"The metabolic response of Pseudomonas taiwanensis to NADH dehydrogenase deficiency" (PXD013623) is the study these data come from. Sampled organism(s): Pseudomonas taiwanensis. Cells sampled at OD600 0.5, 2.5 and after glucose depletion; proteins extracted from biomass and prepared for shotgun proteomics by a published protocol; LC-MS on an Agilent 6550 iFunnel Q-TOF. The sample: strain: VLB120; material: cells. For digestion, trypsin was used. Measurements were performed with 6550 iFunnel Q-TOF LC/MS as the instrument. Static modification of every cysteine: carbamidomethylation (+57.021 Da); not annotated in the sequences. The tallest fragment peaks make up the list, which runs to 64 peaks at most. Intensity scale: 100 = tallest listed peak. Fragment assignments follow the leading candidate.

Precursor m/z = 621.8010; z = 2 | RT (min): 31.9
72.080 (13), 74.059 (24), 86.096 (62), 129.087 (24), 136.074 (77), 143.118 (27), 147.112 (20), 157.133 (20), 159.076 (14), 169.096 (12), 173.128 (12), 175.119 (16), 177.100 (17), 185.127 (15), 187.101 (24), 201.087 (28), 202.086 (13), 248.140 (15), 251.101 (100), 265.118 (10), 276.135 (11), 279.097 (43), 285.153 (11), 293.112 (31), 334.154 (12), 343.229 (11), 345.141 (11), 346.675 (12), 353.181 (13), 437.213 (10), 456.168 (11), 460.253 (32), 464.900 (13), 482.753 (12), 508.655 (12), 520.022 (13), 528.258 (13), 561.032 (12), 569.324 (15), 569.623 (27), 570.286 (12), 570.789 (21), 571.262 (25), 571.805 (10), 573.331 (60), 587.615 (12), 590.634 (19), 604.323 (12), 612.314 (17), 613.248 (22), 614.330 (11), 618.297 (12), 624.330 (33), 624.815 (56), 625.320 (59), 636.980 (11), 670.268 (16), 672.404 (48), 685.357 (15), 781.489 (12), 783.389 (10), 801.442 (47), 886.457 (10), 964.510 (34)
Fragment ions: 175.119 y1 +R | 460.253 y4 +GVE | 573.331 y5 +L | 672.404 y6 +V | 801.442 y7 +E | 964.510 y8 +Y | 482.753 y8 2+ | 279.097 b2 +DY | 670.268 b5 +YEV | 251.101 a2 | 72.080 Imm-V | 86.096 Imm-L/I | 136.074 Imm-Y
Possible sequences: {"DYYEVLGVER": 0.99}
Theoretical neutral mass: 1241.5928 Da
Mass error: -4.3 ppm
Share of listed intensity explained: 39%
Cleavages seen: 6 of 9
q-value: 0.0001
Neutral mass: 1241.587 Da
Order taken from the database: D1-Y2, G7-E9